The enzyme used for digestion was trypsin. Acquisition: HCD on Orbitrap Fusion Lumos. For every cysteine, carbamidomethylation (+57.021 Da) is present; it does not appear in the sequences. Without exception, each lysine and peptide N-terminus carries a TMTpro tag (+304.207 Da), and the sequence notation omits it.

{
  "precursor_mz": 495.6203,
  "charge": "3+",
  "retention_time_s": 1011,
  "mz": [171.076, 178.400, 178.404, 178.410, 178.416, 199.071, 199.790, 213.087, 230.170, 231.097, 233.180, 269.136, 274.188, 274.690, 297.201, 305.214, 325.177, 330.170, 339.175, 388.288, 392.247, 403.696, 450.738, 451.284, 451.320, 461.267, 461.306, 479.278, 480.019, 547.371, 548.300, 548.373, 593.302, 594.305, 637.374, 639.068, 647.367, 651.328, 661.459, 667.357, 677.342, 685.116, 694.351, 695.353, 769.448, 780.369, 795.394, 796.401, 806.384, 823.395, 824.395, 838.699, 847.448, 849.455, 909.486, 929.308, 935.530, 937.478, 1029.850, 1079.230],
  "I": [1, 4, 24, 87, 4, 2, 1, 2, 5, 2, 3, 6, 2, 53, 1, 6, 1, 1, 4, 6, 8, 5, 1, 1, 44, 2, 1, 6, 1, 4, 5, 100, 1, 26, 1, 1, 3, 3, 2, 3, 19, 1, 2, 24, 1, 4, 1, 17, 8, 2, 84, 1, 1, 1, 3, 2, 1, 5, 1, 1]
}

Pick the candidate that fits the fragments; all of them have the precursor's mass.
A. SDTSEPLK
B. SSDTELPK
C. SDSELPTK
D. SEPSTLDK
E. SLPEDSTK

Option B, SSDTELPK. Per candidate, the matched b and y ions number 5 for A, 10 for B, 3 for C, 2 for D and 2 for E.

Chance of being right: 99%
Assigned peaks: y1 (451.32), y2 (548.37), y2²⁺ (274.69), y3 (661.46), b1 (392.25), b2 (479.28), b3 (594.31), b4 (695.35), b5 (824.40), b6 (937.48), b2-H2O (461.27), b4-H2O (677.34), b5-H2O (806.38), a2 (451.28), a4 (667.36), a5 (796.40), a6 (909.49), int. TE-H2O (213.09), int. TE (231.10), cleaved tag (305.21)